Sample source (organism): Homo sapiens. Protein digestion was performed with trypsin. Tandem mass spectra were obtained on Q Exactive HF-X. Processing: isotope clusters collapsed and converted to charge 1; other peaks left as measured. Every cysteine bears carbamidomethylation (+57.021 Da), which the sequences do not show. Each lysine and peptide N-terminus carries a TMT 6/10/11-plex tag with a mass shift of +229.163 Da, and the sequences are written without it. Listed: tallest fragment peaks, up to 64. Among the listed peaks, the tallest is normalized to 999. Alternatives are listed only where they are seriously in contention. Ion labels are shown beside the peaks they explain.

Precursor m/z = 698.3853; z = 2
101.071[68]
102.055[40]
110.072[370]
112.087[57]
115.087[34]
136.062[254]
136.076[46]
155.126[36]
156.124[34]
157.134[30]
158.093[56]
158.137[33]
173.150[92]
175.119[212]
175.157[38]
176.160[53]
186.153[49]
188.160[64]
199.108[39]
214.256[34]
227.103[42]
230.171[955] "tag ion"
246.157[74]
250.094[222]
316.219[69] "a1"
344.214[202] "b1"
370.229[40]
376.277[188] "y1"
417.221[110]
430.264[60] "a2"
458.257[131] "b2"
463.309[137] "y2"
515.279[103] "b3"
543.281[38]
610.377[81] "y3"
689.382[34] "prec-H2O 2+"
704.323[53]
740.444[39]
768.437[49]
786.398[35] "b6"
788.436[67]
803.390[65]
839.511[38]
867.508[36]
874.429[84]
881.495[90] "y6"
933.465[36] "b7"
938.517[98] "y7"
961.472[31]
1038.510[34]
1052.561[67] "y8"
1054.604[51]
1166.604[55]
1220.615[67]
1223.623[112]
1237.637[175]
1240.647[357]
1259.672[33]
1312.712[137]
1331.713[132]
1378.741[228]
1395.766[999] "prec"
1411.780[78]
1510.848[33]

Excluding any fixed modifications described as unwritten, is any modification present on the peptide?
No, there is none to report.

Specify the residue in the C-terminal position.
Residue: lysine (K).

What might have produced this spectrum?
NNGPSSFSK
Certainty: 0.99

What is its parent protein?
Integrin alpha-V (ITGAV, P06756), residues 814 to 822.